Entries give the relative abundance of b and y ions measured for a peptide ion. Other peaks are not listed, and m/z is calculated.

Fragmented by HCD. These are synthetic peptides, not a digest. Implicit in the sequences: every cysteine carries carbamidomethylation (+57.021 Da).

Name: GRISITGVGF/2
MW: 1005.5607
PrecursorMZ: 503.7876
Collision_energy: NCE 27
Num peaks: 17
166.0863 50 y1
223.1077 94 y2
314.6925 1 b6 2+
322.1761 3 y3
327.2139 1 b3
343.2032 3 b7 2+
379.1976 2 y4
392.7374 3 b8 2+
414.2459 2 b4
421.2481 2 b9 2+
480.2453 3 y5
527.3300 10 b5
593.3293 1 y6
628.3777 12 b6
685.3992 54 b7
784.4676 100 b8
841.4890 41 b9

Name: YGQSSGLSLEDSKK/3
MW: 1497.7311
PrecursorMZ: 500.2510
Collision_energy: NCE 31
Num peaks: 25
147.1128 31 y1
221.0921 36 b2
275.2078 10 y2
303.6583 4 y5 2+
349.1506 16 b3
360.2003 17 y6 2+
362.2398 22 y3
403.7163 31 y7 2+
460.2584 6 y8 2+
477.2667 35 y4
488.7691 14 y9 2+
532.2852 23 y10 2+
575.8011 55 y11 2+
580.2361 13 b6
606.3093 79 y5
639.8304 25 y12 2+
668.3412 100 y13 2+
693.3203 8 b7
719.3934 44 y6
780.3522 4 b8
806.4254 88 y7
919.5095 9 y8
976.5309 17 y9
1063.5630 9 y10
1150.5950 24 y11

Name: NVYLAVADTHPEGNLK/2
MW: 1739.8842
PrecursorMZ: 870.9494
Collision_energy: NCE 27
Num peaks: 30
147.1128 7 y1
214.1186 60 b2
260.1969 5 y2
374.2398 2 y3
377.1819 100 b3
431.2613 8 y4
490.2660 43 b4
541.2673 4 y10 2+
560.3038 2 y5
561.3031 49 b5
590.8015 6 y11 2+
591.3011 3 b11 2+
626.3200 18 y12 2+
657.3566 69 y6
660.3715 24 b6
682.8621 21 y13 2+
731.4086 7 b7
764.3937 57 y14 2+
794.4155 16 y7
813.9279 4 y15 2+
895.4632 37 y8
947.4833 6 b9
1010.4902 39 y9
1081.5272 90 y10
1084.5422 11 b10
1180.5957 56 y11
1181.5950 23 b11
1251.6328 78 y12
1364.7168 34 y13
1527.7802 23 y14

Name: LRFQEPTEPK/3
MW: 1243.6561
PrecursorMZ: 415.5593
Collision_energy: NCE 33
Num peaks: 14
147.1128 13 y1
244.1656 100 y2
270.1924 31 b2
273.1634 3 b4 2+
286.1579 16 y5 2+
337.6847 1 b5 2+
373.2082 4 y3
417.2609 17 b3
474.2558 17 y4
545.3195 55 b4
566.2933 1 y9 2+
571.3086 51 y5
674.3621 17 b5
700.3512 2 y6

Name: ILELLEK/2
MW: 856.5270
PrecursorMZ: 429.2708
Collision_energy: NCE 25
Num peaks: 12
147.1128 5 y1
227.1754 28 b2
276.1554 8 y2
356.2180 9 b3
372.7287 3 y6 2+
389.2395 8 y3
469.3021 2 b4
502.3235 13 y4
582.3861 1 b5
631.3661 100 y5
711.4287 1 b6
744.4502 66 y6

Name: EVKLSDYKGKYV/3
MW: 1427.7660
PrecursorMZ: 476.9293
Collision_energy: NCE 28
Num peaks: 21
118.0863 10 y1
229.1183 3 b2
281.1496 13 y2
297.6841 7 y5 2+
357.2133 3 b3
379.2158 100 y6 2+
409.2445 1 y3
466.2660 26 y4
470.2973 3 b4
480.2453 6 y8 2+
536.7873 10 y9 2+
574.8192 3 b10 2+
594.3610 12 y5
600.8348 22 y10 2+
650.3690 2 y11 2+
656.3508 30 b11 2+
672.3563 15 b6
757.4243 2 y6
872.4512 1 y7
959.4833 3 y8
1072.5674 2 y9

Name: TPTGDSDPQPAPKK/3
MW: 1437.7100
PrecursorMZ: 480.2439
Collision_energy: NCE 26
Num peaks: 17
147.1128 3 y1
199.1077 5 b2
270.6788 21 y5 2+
300.1554 1 b3
372.2605 17 y3
383.2345 36 y7 2+
443.2976 3 y4
472.2038 2 b5
540.3504 100 y5
559.2358 2 b6
570.2882 4 y11 2+
620.8120 9 y12 2+
669.3384 3 y13 2+
674.2628 84 b7
765.4617 3 y7
771.3156 4 b8
899.3741 7 b9

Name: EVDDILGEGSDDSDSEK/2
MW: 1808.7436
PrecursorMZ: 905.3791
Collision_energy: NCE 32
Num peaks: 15
147.1128 7 y1
229.1183 7 b2
344.1452 17 b3
363.1874 7 y3
459.1722 47 b4
478.2144 7 y4
565.2464 17 y5
572.2562 17 b5
680.2733 10 y6
795.3003 9 y7
882.3323 10 y8
939.3538 55 y9
1068.3964 18 y10
1125.4178 100 y11
1238.5020 50 y12

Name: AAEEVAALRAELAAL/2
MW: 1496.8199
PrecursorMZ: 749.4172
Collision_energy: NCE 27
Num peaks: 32
132.1019 23 y1
143.0815 45 b2
203.1390 65 y2
272.1241 25 b3
274.1761 18 y3
387.2602 13 y4
401.1667 52 b4
456.2509 14 b9 2+
491.7694 9 b10 2+
500.2351 44 b5
516.3028 2 y5
556.2908 74 b11 2+
571.2722 27 b6
587.3399 3 y6
612.8328 87 b12 2+
642.3093 23 b7
648.3513 58 b13 2+
683.8699 10 b14 2+
743.4410 34 y7
755.3934 13 b8
856.5251 30 y8
911.4945 26 b9
927.5622 50 y9
982.5316 16 b10
998.5993 100 y10
1097.6677 32 y11
1111.5742 84 b11
1224.6583 62 b12
1226.7103 15 y12
1295.6954 65 b13
1355.7529 4 y13
1366.7325 16 b14

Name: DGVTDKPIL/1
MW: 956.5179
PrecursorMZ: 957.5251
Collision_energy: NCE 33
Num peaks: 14
173.0557 9 b2
245.1860 6 y2
272.1241 100 b3
342.2387 42 y3
373.1718 61 b4
470.3337 36 y4
488.1987 41 b5
585.3607 9 y5
616.2937 21 b6
686.4083 9 y6
713.3464 23 b7
785.4767 2 y7
826.4305 17 b8
842.4982 8 y8

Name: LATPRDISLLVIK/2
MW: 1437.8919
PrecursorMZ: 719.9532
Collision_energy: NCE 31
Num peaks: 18
147.1128 49 y1
185.1284 4 b2
260.1969 59 y2
359.2653 18 y3
472.3493 7 y4
484.2822 15 b9 2+
539.3300 3 b5
540.8242 28 b10 2+
577.3688 5 y10 2+
590.3585 17 b11 2+
654.3569 6 b6
767.4410 5 b7
854.4730 10 b8
967.5571 53 b9
1080.6411 69 b10
1153.7303 3 y10
1179.7096 100 b11
1292.7937 30 b12

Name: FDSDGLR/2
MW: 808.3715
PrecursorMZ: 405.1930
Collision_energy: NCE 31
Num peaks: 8
175.1190 16 y1
263.1026 24 b2
288.2030 2 y2
345.2245 62 y3
350.1347 2 b3
460.2514 12 y4
547.2834 100 y5
662.3104 78 y6

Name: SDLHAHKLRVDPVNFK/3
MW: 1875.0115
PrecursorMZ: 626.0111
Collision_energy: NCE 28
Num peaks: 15
147.1128 79 y1
203.0663 9 b2
294.1812 21 y2
408.2242 14 y3
453.2092 15 b4
524.2463 13 b5
604.3453 83 y5
636.8440 100 b11 2+
676.8935 44 y11 2+
712.4120 72 y12 2+
734.9046 32 b13 2+
780.9415 39 y13 2+
791.9261 60 b14 2+
818.4407 16 y7
865.4603 41 b15 2+

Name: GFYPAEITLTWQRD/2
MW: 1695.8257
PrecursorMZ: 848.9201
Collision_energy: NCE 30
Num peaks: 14
205.0972 18 b2
290.1459 14 y2
368.1605 12 b3
418.2045 16 y3
604.2838 33 y4
665.3435 74 y11 2+
705.3315 53 y5
746.8752 32 y12 2+
818.4155 44 y6
919.4632 94 y7
1032.5472 41 y8
1161.5898 36 y9
1232.6270 22 y10
1329.6797 100 y11